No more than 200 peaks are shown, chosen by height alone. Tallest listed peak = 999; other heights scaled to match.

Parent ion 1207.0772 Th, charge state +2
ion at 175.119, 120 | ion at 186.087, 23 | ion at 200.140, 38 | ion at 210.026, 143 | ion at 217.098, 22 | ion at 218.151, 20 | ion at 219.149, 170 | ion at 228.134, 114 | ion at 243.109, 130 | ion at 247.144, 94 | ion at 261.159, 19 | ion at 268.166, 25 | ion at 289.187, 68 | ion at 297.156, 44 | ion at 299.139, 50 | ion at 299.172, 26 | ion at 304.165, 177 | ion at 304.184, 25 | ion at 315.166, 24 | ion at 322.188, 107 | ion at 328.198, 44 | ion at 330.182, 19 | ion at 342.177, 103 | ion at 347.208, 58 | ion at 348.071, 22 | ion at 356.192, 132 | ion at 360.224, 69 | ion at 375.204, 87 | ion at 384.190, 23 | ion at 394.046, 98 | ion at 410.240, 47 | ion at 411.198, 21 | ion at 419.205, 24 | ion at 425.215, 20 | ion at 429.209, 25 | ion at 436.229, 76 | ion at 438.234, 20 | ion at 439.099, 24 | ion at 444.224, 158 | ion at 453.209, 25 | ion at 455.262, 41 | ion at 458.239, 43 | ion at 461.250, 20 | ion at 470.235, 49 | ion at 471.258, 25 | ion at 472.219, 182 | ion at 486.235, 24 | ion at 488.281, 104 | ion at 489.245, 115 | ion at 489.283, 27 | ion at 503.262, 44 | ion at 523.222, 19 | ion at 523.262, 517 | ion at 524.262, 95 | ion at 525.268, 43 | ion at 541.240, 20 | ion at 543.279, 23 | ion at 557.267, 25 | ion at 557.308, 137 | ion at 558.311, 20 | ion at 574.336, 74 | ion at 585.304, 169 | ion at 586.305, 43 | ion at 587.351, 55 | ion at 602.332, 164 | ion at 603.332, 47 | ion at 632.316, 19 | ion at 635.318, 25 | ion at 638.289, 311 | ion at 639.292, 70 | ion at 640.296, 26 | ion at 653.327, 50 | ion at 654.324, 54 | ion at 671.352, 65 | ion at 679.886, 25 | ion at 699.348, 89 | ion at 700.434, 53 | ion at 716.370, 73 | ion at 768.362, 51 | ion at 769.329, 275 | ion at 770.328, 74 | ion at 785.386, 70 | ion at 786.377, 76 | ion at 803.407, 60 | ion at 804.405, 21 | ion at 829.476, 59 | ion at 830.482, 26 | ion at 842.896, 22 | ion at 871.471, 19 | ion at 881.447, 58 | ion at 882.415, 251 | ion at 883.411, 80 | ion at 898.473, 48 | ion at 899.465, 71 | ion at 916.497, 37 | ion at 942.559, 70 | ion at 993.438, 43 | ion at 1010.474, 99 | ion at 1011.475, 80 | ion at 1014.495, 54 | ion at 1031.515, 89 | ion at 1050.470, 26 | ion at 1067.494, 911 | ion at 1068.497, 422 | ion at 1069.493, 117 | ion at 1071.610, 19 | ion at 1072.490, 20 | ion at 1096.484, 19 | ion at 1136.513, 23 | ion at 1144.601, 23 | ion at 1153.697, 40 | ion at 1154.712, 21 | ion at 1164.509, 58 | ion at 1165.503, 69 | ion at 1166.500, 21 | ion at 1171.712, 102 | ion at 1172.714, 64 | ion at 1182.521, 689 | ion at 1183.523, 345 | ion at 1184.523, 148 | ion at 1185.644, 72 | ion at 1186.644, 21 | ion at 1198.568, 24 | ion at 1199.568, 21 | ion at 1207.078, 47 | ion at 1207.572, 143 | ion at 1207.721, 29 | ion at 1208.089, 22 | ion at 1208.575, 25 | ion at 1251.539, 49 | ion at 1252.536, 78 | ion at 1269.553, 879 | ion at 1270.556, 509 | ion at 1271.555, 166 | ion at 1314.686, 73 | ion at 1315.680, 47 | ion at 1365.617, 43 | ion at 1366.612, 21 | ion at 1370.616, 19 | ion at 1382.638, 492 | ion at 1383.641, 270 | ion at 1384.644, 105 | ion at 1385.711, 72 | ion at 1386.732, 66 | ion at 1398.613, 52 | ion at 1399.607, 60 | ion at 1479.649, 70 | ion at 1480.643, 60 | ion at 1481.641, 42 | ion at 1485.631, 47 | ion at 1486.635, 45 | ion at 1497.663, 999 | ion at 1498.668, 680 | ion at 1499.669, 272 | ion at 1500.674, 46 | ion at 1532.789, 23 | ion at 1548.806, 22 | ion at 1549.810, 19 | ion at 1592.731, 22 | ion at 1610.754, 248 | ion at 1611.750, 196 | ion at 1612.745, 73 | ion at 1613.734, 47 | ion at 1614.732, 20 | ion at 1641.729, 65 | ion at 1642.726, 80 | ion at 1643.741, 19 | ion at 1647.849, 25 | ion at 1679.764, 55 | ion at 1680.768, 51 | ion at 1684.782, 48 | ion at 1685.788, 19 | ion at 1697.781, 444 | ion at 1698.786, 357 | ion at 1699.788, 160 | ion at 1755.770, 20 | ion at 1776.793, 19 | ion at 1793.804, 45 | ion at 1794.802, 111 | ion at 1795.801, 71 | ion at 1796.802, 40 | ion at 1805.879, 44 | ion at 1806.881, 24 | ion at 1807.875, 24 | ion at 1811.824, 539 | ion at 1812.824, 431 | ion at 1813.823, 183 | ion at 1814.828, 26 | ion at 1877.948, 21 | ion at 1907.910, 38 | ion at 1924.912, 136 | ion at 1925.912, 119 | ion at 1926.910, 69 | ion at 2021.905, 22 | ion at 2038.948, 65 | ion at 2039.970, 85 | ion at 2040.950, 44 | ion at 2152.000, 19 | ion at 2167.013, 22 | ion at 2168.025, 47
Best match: FVGANLNSIDLSN(deam)GQLMDSNFR
Certainty: 0.99
Formula: C103H161N29O36S
Theoretical neutral mass: 2412.1380 Da
Bonds covered: 20 of 21
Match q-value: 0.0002
Protein: Slr0719 protein (slr0719, Q55201)
Residues: 257-278
Order taken from the database: F1-V2
Matched peaks: 175.119 [y1], 322.188 [y2], 436.229 [y3], 523.262 [y4], 638.289 [y5], 769.329 [y6], 882.415 [y7], 1010.474 [y8], 1067.494 [y9], 1182.521 [y10], 1269.553 [y11], 1382.638 [y12], 1497.663 [y13], 1610.754 [y14], 1697.781 [y15], 1811.824 [y16], 1924.912 [y17], 2038.948 [y18], 2167.013 [y20], 247.144 [b2], 304.165 [b3], 375.204 [b4], 489.245 [b5], 602.332 [b6], 716.370 [b7], 803.407 [b8], 916.497 [b9], 1031.515 [b10], 1144.601 [b11], 419.205 [y3-17], 993.438 [y8-17], 1050.470 [y9-17], 1164.509 [y10-18], 1165.503 [y10-17], 1251.539 [y11-18], 1252.536 [y11-17], 1365.617 [y12-17], 1479.649 [y13-18], 1592.731 [y14-18], 1679.764 [y15-18], 1793.804 [y16-18], 1794.802 [y16-17], 472.219 [b5-17], 585.304 [b6-17], 699.348 [b7-17], 786.377 [b8-17], 898.473 [b9-18], 899.465 [b9-17], 1014.495 [b10-17], 219.149 [a2], 347.208 [a4], 461.250 [a5], 574.336 [a6], 1198.568 [p-17(2+)], 1207.078 [p(2+)], 186.087 [int AN], 200.140 [int NL-28], 228.134 [int NL], 243.109 [int GAN], 297.156 [int LNS-18], 299.172 [int ANL], 315.166 [int LNS], 342.177 [int NLN], 356.192 [int GANL], 429.209 [int NLNS], 524.262 [y4 isotope], 525.268 [y4 2nd isotope], 586.305 [b6-17 isotope], 603.332 [b6 isotope], 639.292 [y5 isotope], 640.296 [y5 2nd isotope], 770.328 [y6 isotope], 804.405 [b8 isotope], 883.411 [y7 isotope], 1011.475 [y8 isotope], 1068.497 [y9 isotope], 1069.493 [y9 2nd isotope], 1166.500 [y10-17 isotope], 1183.523 [y10 isotope], 1184.523 [y10 2nd isotope], 1270.556 [y11 isotope], 1271.555 [y11 2nd isotope], 1366.612 [y12-17 isotope], 1383.641 [y12 isotope], 1384.644 [y12 2nd isotope], 1480.643 [y13-18 isotope], 1481.641 [y13-18 2nd isotope], 1498.668 [y13 isotope], 1499.669 [y13 2nd isotope], 1500.674 [y13 3rd isotope], 1611.750 [y14 isotope], 1612.745 [y14 2nd isotope], 1613.734 [y14 3rd isotope], 1680.768 [y15-18 isotope], 1698.786 [y15 isotope], 1699.788 [y15 2nd isotope], 1795.801 [y16-17 isotope], 1796.802 [y16-17 2nd isotope], 1812.824 [y16 isotope], 1813.823 [y16 2nd isotope], 1814.828 [y16 3rd isotope], 1925.912 [y17 isotope], 1926.910 [y17 2nd isotope], 2168.025 [y20 isotope]

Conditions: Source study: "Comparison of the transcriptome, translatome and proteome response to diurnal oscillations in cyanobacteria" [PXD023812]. Origin (species): Synechocystis sp. PCC 6803 substr. GT-I. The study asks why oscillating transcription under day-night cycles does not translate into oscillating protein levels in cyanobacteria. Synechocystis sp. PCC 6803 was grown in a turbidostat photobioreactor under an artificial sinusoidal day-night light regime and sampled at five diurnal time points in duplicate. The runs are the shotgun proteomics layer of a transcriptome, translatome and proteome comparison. Recorded for this sample: strain: PCC 6803 substrain GT-I; material: cells; medium: BG-11; setting: turbidostat photobioreactor, artificial day-night light regime, 7% CO2. The digest was prepared with trypsin. The mass spectrometer used was Q Exactive HF, with HCD as the fragmentation method.